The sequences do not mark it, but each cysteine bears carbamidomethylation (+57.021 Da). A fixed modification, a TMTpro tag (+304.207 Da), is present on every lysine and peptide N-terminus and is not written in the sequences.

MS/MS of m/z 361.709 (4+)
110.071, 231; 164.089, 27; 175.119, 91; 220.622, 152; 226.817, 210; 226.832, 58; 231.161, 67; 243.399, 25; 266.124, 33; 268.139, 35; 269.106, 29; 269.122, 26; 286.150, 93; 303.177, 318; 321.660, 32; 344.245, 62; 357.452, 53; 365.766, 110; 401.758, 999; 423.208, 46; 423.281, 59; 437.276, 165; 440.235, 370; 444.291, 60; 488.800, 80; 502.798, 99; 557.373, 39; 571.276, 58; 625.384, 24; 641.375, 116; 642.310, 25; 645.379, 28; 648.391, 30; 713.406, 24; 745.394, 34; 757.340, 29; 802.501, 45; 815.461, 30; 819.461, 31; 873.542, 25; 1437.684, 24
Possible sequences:
- RLLDAMHQR (confidence 99%)
Mods: only the fixed ones | Theoretical neutral mass: 1442.8101 Da | Bonds covered: 7 of 8 | Order not fixed by the main ion series: none
Peak assignments: 175.119 is y1, 303.177 is y2, 440.235 is y3, 220.622 is y3(2+), 571.276 is y4, 642.310 is y5, 321.660 is y5(2+), 757.340 is y6, 231.161 is b1(2+), 344.245 is b3(2+), 802.501 is b4, 401.758 is b4(2+), 873.542 is b5, 437.276 is b5(2+), 502.798 is b6(2+), 286.150 is y2-17, 423.208 is y3-17, 557.373 is b2-17, 357.452 is p-17(4+), 266.124 is internal-HQ, 269.106 is internal-MH, 110.071 is imm(H)

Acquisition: Protein digestion was performed with trypsin. Spectrometer: Orbitrap Fusion Lumos.